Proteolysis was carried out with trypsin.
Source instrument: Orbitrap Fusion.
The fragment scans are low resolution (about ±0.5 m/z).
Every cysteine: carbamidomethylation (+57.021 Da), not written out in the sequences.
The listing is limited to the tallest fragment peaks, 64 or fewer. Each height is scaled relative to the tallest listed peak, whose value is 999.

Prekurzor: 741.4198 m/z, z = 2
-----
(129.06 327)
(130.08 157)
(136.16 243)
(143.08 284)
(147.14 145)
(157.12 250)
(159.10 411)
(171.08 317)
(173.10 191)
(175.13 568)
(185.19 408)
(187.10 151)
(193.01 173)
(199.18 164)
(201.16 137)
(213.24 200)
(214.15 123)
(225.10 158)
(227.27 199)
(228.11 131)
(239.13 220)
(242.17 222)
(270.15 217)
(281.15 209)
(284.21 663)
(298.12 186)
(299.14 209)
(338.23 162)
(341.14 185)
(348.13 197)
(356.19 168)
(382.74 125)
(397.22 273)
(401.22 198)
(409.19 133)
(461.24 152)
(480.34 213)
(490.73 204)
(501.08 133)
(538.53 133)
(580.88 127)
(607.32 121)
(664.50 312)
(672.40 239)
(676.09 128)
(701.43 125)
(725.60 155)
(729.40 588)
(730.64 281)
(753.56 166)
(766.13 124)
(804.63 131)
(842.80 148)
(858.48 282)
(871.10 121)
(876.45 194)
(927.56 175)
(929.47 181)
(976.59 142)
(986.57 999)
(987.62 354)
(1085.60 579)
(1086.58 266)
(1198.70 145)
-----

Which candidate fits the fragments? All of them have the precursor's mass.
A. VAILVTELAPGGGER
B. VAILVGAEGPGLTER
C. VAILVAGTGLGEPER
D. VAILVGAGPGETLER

Answer: B
The b and y ions that match come to 7 for A, 12 for B, 10 for C and 10 for D.

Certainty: 99%
Fragment annotation:
143.08: a2
157.12: y1-H2O
171.08: b2
175.13: y1
284.21: b3
397.22: b4
672.40: y6
729.40: y7
753.56: b8
858.48: y8
929.47: y9
986.57: y10
987.62: y10 M+1
1085.60: y11
1086.58: y11 M+1
1198.70: y12